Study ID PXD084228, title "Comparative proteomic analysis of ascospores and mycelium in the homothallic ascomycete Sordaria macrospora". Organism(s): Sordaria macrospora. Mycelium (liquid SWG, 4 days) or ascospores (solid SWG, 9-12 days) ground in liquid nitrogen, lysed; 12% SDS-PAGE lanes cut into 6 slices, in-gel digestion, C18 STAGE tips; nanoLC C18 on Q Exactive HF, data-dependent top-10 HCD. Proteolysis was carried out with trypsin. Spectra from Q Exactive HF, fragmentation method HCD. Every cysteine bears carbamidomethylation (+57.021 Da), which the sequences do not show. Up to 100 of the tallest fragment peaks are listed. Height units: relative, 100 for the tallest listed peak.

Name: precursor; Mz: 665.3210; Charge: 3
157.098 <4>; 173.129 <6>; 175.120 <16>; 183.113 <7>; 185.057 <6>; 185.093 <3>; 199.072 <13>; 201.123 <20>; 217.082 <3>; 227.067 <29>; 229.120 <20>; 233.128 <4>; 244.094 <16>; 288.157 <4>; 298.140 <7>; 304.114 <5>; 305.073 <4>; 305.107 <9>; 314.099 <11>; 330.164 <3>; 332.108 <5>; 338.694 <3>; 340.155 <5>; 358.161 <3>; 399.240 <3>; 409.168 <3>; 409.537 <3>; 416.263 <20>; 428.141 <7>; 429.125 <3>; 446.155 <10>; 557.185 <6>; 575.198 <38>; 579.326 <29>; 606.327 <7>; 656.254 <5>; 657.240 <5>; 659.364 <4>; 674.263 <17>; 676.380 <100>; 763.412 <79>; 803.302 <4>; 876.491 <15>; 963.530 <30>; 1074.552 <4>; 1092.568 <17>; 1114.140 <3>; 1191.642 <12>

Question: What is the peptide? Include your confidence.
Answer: {"(+42.01)-SDSNEVEVESISPYGLAR": "99%"}

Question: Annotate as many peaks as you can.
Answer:
internal SP-CO 157.098
internal SI-CO 173.129
y1 175.120
internal SI-H2O 183.113
internal SP 185.093
internal SI 201.123
a2 217.082
b2-H2O 227.067
internal EV 229.120
internal NE 244.094
internal SIS 288.157
a3 304.114
b3-H2O 314.099
b3 332.108
y6^2 338.694
internal EVE 358.161
y4-NH3 399.240
y4 416.263
b4-H2O 428.141
b4-NH3 429.125
b4 446.155
b5-H2O 557.185
b5 575.198
y5 579.326
b6-H2O 656.254
b6-NH3 657.240
b6 674.263
y6 676.380
y7 763.412
b7 803.302
y8 876.491
y9 963.530
y10-H2O 1074.552
y10 1092.568
y11 1191.642